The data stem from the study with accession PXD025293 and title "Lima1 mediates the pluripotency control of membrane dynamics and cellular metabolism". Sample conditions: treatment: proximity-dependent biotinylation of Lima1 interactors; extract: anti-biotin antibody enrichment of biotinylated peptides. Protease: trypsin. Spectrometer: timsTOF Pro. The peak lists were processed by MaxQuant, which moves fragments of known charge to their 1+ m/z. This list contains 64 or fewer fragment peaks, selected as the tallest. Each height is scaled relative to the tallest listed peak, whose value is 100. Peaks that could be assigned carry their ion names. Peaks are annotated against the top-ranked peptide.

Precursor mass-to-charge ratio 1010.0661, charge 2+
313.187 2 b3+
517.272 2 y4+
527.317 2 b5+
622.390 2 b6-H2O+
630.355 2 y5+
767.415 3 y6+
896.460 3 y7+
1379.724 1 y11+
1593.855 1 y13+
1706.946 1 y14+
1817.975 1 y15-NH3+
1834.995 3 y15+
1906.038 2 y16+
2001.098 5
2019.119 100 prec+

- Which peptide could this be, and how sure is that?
  LAQLTLEQILEHLDNLR
Match probability: 99%

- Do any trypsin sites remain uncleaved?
  Missed cleavages: none.

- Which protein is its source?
  Integrator complex subunit 3 (Ints3, Q7TPD0), residues 914 to 930.

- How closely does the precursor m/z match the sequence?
  The theoretical m/z is 1010.0653, which gives an error of +0.8 ppm.

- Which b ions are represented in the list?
  b3 and b5.